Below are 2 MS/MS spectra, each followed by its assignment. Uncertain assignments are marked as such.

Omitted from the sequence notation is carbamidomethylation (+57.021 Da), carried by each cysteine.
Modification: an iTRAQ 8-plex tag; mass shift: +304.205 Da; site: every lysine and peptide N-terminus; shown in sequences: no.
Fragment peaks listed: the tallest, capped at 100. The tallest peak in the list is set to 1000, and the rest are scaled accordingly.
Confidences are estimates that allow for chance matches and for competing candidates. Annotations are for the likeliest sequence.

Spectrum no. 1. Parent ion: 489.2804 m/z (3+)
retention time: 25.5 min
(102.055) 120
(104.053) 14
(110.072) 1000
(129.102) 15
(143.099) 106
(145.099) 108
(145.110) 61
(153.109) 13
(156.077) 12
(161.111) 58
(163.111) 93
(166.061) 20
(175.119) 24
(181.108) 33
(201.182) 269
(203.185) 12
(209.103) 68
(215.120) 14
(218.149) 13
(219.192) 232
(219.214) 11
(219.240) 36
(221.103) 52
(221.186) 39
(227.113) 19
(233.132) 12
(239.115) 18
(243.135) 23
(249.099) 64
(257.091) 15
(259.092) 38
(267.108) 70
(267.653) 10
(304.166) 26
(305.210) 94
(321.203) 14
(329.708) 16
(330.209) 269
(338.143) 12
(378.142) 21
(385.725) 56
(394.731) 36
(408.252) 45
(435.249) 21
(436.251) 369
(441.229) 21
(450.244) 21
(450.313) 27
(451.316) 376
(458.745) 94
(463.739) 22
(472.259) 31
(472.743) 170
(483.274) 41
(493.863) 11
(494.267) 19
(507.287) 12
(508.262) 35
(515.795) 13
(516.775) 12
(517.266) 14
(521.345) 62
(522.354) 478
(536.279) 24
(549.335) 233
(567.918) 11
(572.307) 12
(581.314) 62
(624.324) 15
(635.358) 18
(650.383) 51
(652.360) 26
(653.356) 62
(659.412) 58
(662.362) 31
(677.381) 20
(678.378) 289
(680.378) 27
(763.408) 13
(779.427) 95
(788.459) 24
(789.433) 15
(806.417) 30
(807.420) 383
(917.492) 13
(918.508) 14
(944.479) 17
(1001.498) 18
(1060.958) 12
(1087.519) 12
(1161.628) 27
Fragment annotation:
y_1+ +K 451.316
y_2+ +A 522.354
y_3+ +H 659.412
y_3++ 330.209
y_4+ +E 788.459
y_4++ 394.731
y_5+ +E 917.492
y_6++ +L 515.795
b_1+ +M 436.251
b_2+ +L 549.335
b_3+ +E 678.378
b_4+ +E 807.420
b_5+ +H 944.479
b_5++ 472.743
b_6++ +A 508.262
y_4-H2O++ 385.725
y_5-H2O++ 450.244
b_5-H2O++ 463.739
a_2+ 521.345
a_3+ 650.383
a_4+ 779.427
parent-H2O+++ 483.274
int HA-CO 181.108
int HA 209.103
int EH-CO 239.115
int LE 243.135
int EH-H2O 249.099
int EE 259.092
int EH 267.108
int EHA 338.143
imm E 102.055
imm M 104.053
imm H 110.072
whole tag 305.210
Peptide matches:
1. MLEEHAK | 99%
Modified residues: only the fixed ones; Cleavages seen: 6 of 6; Order taken from the database: none

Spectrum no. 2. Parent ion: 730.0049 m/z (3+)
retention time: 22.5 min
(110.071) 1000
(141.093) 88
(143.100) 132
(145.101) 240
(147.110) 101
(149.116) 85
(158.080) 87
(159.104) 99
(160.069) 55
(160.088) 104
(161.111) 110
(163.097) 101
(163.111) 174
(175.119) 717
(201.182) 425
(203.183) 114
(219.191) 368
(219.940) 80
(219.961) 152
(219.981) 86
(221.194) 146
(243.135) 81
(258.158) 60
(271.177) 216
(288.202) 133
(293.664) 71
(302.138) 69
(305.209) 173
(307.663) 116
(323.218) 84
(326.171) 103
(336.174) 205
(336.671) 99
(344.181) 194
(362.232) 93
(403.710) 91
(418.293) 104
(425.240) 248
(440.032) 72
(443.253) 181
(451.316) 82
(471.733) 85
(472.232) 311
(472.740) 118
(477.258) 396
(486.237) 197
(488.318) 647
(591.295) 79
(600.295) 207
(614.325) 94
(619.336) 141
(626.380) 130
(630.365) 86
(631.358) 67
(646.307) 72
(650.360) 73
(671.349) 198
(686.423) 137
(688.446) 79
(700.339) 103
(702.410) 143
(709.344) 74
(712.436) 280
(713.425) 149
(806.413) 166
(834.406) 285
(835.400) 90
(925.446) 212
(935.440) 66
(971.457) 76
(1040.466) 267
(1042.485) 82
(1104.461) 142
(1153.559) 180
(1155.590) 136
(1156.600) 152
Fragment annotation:
y_1+ +R 175.119
y_9+ 1104.461
b_1+ +G 362.232
b_2+ +D 477.258
b_3+ +H 614.325
b_3++ 307.663
b_4+ +G 671.349
b_4++ 336.174
b_5+ +Y 834.406
b_6+ +H 971.457
b_6++ 486.237
b_8++ +LD 600.295
b_10++ +AE 700.339
y_9-CH4SO+ 1040.466
b_8-H2O++ 591.295
a_5+ 806.413
imm H 110.071
Peptide matches:
1. GDHGYHLDAEM[+15.9949]QAHMR | 70%
2. GDHGYHLDAEMQAHM[+15.9949]R | 25%
The site of the modification is ambiguous.

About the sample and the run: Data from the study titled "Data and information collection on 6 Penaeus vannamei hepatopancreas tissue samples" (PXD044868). Material from Penaeus vannamei was analysed. Experimental condition: material: hepatopancreas; treatment: white spot syndrome virus infection; time: 12 h post infection. Proteins were subjected to digestion with trypsin. Mass spectrometer: Q Exactive HF.